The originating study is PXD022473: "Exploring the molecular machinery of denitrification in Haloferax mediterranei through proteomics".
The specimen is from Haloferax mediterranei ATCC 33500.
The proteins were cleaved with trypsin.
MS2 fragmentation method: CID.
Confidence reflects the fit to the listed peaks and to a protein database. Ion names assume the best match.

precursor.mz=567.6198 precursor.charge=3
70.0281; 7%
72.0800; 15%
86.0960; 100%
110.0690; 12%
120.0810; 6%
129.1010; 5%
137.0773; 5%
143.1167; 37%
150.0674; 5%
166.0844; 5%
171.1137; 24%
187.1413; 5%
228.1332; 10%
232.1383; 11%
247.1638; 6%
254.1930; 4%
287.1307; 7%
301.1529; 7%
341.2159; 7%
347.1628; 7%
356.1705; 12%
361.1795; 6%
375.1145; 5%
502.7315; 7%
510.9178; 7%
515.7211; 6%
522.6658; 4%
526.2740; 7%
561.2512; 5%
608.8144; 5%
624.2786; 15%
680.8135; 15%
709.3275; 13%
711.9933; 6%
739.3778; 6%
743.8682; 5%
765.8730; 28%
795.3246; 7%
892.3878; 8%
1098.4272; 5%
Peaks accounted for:
- imm(L/I), 86.0960
- a2, 143.1167
- y14++, 765.8730
- b2, 171.1137
- y11++, 624.2786
- y12++, 680.8135
- y13++, 709.3275
- imm(H), 110.0690
- int. AFH, 356.1705
- y2, 232.1383
- y8, 892.3878
- y7, 795.3246
- b4, 341.2159
- y14+++, 510.9178
- y3, 347.1628
- imm(F), 120.0810
Proposed sequence: GLLGLAFHPEFGDN[+0.9840]GR
Confidence in the match: strong, 95%
Elemental formula: C77H113N21O23 | Theoretical neutral mass: 1699.8318 Da | Precursor mass error: +3.4 ppm | Share of listed intensity explained: 67% | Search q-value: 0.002 | Protein's organism: Haloferax mediterranei | Observed mass: 1699.838 Da | Order not shown by the fragments: G1-L2, A6-H8, E10-D13, G15-R16